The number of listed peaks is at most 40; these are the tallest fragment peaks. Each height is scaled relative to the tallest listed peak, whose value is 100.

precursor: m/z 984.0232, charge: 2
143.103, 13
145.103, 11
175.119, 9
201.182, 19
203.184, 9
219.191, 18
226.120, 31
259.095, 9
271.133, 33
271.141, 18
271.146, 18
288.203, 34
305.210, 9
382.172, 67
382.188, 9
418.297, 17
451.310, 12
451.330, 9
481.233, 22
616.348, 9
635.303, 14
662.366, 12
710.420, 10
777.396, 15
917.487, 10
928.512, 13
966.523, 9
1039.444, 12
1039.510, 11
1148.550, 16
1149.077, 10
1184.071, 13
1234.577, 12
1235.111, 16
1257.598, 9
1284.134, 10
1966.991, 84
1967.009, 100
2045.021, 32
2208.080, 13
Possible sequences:
1. [iTRAQ8plex]-LEDDFDAFTASK[iTRAQ8plex] 90%
Mods: an iTRAQ 8-plex tag on the N-terminus and an iTRAQ 8-plex tag on K12
Monoisotopic mass: 1966.0145 Da
Precursor error: +8.8 ppm
Source protein: UspA domain-containing protein (Ahy_B08g092864, A0A444Y4T5)
Precursor neutral mass: 1966.032 Da
Order taken from the database: E2-D3, F5-F8, T9-K12
Interpreted peaks: 305.210: intact tag | 418.297: b1 | 662.366: b3 | 777.396: b4 | 1257.598: b8

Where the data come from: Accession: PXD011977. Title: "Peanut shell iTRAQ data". The material is from Arachis hypogaea. Recorded for this sample: run type: fraction series; material: shell; extract: high-pH reversed-phase peptide fraction; itraq channels: mixed treatment conditions. The digest was prepared with trypsin. Instrument: TripleTOF 5600.